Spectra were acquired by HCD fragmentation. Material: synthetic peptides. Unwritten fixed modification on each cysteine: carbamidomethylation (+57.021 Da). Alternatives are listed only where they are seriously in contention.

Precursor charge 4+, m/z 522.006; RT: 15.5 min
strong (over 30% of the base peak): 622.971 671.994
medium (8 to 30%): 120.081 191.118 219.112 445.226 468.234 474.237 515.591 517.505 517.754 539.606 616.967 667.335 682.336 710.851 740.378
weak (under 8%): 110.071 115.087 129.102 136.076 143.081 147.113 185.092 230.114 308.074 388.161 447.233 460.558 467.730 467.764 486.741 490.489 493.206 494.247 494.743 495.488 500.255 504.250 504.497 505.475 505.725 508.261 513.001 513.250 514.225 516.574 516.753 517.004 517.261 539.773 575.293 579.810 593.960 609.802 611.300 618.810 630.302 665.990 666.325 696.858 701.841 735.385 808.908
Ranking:
1) AFSYHSSFSHHQKIHSGK, near certain, 99%
Modifications: none
Elemental formula: C94H133N29O26
Calculated mass: 2083.9977 Da
Cleavages seen: 9 of 17
Peaks accounted for: y(1) = 147.113, y(8)^2 = 467.764, y(10)^2 = 579.810, y(12)^2 = 696.858, y(13)^2 = 740.378, y(14)^2 = 808.908, y(14)^3 = 539.606, y(15)^3 = 593.960, y(16)^3 = 622.971, y(17)^3 = 671.994, y(17)^4 = 504.250, b(2) = 219.112, y(1)-H2O = 129.102, a(2) = 191.118, p-H2O^4 = 517.505, p-NH3^4 = 517.754, internal-SYH = 388.161, H immonium = 110.071, F immonium = 120.081, Y immonium = 136.076, y(17)^4 iso1 = 504.497